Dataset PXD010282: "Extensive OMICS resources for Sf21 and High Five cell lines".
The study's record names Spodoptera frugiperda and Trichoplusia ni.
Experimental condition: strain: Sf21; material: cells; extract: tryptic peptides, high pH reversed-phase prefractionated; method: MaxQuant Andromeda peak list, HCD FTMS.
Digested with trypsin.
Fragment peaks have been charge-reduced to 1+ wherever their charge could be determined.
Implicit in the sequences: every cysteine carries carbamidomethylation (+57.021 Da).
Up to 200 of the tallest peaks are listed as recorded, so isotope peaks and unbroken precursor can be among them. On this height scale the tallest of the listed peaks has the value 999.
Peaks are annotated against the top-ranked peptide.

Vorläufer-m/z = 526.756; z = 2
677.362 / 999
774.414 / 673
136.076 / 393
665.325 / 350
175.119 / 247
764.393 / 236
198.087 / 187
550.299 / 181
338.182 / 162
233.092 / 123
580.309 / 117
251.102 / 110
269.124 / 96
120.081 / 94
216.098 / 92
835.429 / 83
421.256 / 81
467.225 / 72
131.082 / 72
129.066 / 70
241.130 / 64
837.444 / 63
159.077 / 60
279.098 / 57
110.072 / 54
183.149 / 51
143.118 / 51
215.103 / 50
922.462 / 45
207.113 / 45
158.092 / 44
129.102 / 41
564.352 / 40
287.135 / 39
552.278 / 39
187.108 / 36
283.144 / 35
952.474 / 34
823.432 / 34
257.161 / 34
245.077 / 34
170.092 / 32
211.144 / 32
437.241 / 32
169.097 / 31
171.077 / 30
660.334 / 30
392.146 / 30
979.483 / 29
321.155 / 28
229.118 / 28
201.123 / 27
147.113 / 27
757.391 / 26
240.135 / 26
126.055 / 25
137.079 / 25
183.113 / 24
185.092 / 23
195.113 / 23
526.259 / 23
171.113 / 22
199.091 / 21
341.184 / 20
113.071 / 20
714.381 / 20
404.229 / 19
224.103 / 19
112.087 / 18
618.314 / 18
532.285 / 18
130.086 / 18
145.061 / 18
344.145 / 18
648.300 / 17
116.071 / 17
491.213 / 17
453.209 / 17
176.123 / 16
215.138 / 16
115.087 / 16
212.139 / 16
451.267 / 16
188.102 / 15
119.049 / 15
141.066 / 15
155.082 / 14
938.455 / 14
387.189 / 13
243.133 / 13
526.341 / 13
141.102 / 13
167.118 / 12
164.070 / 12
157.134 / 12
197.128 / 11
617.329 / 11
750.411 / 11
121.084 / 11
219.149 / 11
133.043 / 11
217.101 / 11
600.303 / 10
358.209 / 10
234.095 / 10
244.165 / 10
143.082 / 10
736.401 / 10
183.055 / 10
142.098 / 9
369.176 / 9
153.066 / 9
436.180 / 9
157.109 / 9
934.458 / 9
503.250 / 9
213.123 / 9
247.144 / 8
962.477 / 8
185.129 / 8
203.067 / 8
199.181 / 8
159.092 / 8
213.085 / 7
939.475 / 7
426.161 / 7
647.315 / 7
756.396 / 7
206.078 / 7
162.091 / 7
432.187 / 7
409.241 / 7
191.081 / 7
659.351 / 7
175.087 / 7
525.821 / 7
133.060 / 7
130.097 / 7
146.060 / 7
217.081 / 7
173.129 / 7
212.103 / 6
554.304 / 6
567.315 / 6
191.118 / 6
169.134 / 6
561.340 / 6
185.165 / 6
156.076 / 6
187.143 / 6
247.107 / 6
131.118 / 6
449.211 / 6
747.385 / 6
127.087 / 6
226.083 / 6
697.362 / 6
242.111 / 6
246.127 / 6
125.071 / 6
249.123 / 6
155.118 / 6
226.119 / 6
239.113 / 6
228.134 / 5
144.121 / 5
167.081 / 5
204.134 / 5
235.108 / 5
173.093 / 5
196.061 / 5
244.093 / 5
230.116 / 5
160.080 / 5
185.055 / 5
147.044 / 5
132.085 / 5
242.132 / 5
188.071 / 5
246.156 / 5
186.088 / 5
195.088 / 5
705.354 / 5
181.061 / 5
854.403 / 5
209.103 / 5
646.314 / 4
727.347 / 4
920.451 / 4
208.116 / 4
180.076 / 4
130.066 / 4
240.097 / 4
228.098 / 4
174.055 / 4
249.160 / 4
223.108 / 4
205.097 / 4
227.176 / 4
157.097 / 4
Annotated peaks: 175.119 (y1 +R); 338.182 (y2 +Y); 467.225 (y3 +E); 580.309 (y4 +L); 677.362 (y5 +P); 774.414 (y6 +P); 279.098 (b2 +YD); 157.109 (y1-H2O); 158.092 (y1-NH3); 321.155 (y2-NH3); 449.211 (y3-H2O); 659.351 (y5-H2O); 660.334 (y5-NH3); 757.391 (y6-NH3); 251.102 (a2); 167.118 (internal PP-CO); 183.149 (internal PL-CO); 185.092 (internal DP-CO); 195.113 (internal PP); 211.144 (internal PL); 213.085 (internal DP); 215.138 (internal LE-CO); 243.133 (internal LE); 437.241 (internal PPLE); 503.250 (internal PLEY); 600.303 (internal PPLEY); 112.087 (R-NH3 immonium); 136.076 (Y immonium); 137.079 (Y immonium M+1); 176.123 (y1 M+1)
Suggested sequence: YDPPLEYR
Match confidence: 99%
Mods: none; Calculated monoisotopic mass: 1051.4975 Da; Intensity explained: 45%; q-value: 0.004